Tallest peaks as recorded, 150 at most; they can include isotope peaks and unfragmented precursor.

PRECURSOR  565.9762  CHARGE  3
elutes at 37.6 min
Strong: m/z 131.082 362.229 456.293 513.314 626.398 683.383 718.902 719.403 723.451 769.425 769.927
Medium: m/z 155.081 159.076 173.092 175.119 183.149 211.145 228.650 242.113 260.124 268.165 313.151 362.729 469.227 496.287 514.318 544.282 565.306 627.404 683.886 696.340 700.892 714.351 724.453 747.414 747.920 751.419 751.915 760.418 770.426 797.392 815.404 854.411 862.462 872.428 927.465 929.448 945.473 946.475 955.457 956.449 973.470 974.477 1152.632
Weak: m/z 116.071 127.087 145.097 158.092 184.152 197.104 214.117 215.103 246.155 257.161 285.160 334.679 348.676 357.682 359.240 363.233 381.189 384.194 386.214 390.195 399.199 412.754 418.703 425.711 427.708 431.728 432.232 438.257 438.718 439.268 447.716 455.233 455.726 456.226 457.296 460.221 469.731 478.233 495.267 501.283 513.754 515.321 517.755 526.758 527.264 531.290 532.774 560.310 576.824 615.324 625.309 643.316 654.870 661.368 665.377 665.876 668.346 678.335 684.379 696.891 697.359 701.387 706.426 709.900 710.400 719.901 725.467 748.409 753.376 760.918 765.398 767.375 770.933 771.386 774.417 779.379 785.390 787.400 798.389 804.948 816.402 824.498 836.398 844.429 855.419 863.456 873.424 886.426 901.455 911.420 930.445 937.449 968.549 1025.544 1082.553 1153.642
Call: SATAGRPSGSTPLGPLAR - very high, 99%
Mods: none
Formula: C71H122N24O24
Theoretical neutral mass: 1694.9064 Da
Cleavages seen: 16 of 17
Protein: AT-rich interactive domain-containing protein 3B (ARID3B, Q8IVW6)
Species: Homo sapiens
Neutral mass: 1694.907 Da
Order not shown by the fragments: P7-S8
Explained peaks:
  175.119 y1+
  246.155 y2+
  359.240 y3+
  456.293 y4+
  228.650 y4++
  513.314 y5+
  257.161 y5++
  626.398 y6+
  723.451 y7+
  362.229 y7++
  824.498 y8+
  412.754 y8++
  968.549 y10+
  1152.632 y12+
  576.824 y12++
  654.870 y13++
  683.383 y14++
  718.902 y15++
  769.425 y16++
  804.948 y17++
  159.076 b2+
  260.124 b3+
  544.282 b6+
  785.390 b9+
  872.428 b10+
  973.470 b11+
  158.092 y1-NH3+
  439.268 y4-NH3+
  496.287 y5-NH3+
  706.426 y7-NH3+
  709.900 y15-H2O++
  760.418 y16-H2O++
  242.113 b3-H2O+
  313.151 b4-H2O+
  767.375 b9-H2O+
  384.194 b9-H2O++
  854.411 b10-H2O+
  427.708 b10-H2O++
  955.457 b11-H2O+
  478.233 b11-H2O++
  526.758 b12-H2O++
  131.082 a2+
  844.429 a10+
  945.473 a11+
  127.087 internal-GP-CO
  145.097 internal-AT-CO
  155.081 internal-GP
  173.092 internal-AT
  183.149 internal-PL-CO
  211.145 internal-PL
  268.165 internal-PLG
  386.214 internal-TAGR
  184.152 internal-PL-CO M+1
  362.729 y7++ M+1
  363.233 y7++ M+2
  457.296 y4+ M+1
  514.318 y5+ M+1
  515.321 y5+ M+2
  527.264 b12-H2O++ M+1
  627.404 y6+ M+1
  683.886 y14++ M+1
  710.400 y15-H2O++ M+1
  719.403 y15++ M+1
  719.901 y15++ M+2
  724.453 y7+ M+1
  760.918 y16-H2O++ M+1
  769.927 y16++ M+1
  770.426 y16++ M+2
  770.933 y16++ M+3
  855.419 b10-H2O+ M+1
  873.424 b10+ M+1
  946.475 a11+ M+1
  974.477 b11+ M+1
  1153.642 y12+ M+1

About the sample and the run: The sample is from Homo sapiens. Fragmented using HCD.